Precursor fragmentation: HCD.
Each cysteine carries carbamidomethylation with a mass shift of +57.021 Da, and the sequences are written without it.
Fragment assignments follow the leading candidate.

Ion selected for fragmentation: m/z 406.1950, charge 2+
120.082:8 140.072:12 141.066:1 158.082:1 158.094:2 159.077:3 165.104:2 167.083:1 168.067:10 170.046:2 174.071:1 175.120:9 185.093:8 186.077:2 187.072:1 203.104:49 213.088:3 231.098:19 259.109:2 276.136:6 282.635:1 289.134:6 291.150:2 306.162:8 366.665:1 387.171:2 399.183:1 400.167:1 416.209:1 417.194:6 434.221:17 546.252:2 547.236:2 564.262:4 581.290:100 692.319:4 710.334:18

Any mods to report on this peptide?
No reportable modification.

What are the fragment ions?
175.120: y1 +R | 306.162: y2 +M | 434.221: y3 +Q | 581.290: y4 +F | 291.150: y4(2+) | 710.334: y5 +E | 231.098: b2 +TE | 158.094: y1-NH3 | 289.134: y2-NH3 | 416.209: y3-H2O | 417.194: y3-NH3 | 564.262: y4-NH3 | 282.635: y4-NH3(2+) | 692.319: y5-H2O | 213.088: b2-H2O | 203.104: a2 | 276.136: int. FQ | 120.082: imm. F

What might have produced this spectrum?
TEFQMR
ID confidence: near certain